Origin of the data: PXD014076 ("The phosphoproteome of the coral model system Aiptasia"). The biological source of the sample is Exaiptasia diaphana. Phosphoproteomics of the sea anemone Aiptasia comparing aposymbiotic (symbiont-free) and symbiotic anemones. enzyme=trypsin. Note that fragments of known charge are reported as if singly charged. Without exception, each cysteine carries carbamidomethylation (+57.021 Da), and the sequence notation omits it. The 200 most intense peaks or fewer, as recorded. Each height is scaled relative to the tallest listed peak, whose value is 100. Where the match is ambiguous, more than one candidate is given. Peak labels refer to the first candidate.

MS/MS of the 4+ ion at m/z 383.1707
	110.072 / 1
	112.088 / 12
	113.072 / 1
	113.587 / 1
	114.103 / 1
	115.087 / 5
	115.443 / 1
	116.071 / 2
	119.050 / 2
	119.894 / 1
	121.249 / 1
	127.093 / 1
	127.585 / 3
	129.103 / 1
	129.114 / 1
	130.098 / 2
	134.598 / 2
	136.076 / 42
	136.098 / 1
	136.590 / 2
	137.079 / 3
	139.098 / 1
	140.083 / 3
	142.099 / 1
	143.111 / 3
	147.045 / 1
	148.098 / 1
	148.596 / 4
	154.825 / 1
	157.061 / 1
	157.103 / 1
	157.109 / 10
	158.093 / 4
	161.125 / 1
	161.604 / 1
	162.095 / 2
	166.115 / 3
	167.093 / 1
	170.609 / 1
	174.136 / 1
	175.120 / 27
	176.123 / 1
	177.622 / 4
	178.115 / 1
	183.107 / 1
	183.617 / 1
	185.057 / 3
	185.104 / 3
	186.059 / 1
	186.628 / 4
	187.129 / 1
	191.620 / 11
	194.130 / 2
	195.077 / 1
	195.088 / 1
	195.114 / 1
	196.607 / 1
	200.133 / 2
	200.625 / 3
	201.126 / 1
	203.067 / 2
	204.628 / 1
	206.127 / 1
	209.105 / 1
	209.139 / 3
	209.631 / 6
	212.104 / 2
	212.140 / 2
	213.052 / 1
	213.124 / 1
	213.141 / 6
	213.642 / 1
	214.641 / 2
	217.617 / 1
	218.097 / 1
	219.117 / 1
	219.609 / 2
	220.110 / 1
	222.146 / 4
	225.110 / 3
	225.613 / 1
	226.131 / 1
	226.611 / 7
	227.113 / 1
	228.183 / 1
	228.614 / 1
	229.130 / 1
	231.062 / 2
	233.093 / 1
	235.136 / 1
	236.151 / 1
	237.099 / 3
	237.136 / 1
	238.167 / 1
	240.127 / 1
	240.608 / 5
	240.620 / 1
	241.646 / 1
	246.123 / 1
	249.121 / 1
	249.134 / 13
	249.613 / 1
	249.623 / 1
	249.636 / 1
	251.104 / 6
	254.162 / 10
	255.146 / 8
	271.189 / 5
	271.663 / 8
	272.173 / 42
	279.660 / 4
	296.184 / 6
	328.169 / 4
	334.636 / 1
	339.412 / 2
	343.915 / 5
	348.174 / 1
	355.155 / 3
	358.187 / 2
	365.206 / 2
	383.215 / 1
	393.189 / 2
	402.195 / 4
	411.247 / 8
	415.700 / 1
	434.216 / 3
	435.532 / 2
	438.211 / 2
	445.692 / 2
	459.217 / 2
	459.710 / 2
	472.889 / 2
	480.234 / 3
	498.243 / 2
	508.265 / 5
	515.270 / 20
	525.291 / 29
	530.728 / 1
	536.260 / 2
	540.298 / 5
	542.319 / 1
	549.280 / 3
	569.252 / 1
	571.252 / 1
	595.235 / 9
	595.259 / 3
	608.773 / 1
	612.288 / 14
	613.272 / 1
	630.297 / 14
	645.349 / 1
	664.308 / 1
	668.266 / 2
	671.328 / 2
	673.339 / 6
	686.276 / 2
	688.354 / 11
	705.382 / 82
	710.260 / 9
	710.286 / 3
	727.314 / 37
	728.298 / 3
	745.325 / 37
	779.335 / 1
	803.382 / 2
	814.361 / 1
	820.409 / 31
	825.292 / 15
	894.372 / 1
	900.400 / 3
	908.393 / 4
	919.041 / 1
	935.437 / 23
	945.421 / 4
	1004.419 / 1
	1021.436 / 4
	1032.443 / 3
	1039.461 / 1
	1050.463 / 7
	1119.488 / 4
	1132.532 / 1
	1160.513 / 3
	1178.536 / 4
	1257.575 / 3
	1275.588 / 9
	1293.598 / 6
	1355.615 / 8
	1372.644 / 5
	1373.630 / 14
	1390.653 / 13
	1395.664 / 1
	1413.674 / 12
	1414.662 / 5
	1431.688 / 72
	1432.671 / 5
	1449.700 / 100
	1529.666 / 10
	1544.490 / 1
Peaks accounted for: 175.120 y1; 272.173 y2; 136.590 y2(2+); 214.641 y3(2+); 542.319 y4; 271.663 y4(2+); 705.382 y5; 820.409 y6; 935.437 y7; 1050.463 y8; 157.109 b2(2+); 240.608 b3(2+); 595.235 b4; 710.260 b5; 825.292 b6; 158.093 y1-NH3; 254.162 y2-H2O; 255.146 y2-NH3; 411.247 y3-NH3; 206.127 y3-NH3(2+); 525.291 y4-NH3; 688.354 y5-NH3; 803.382 y6-NH3; 402.195 y6-NH3(2+); 459.217 y7-H2O(2+); 459.710 y7-NH3(2+); 1119.488 y9-H3PO4; 1275.588 y10-H3PO4; 296.184 b2-NH3; 148.596 b2-NH3(2+); 191.620 b3-H3PO4(2+); 249.134 b4-H3PO4(2+); 612.288 b5-H3PO4; 727.314 b6-H3PO4; 445.692 b7-H3PO4(2+); 1004.419 b8-H3PO4; 1160.513 b9-H3PO4; 1257.575 b10-H3PO4; 129.114 a1; 1529.666 precursor; 203.067 int(DD-CO); 231.062 int(DD); 434.216 int(YNR); 112.088 imm(R-NH3); 136.076 imm(Y); 137.079 imm(Y) M+1; 176.123 y1 M+1; 249.636 b4-H3PO4(2+) M+1
Peptide call: RRS[Phospho]DDDYNRPR, probability 99%
PTMs: phosphorylation on S3 | Chemical formula: C57H93N24O24P | Explained intensity: 49% | Cleavages seen: 9 of 10 | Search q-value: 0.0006 | Protein: SAM domain-containing protein (A0A913Y2A6) | Organism: Exaiptasia diaphana | Measured neutral mass: 1528.654 Da | Stretches of unproven order: none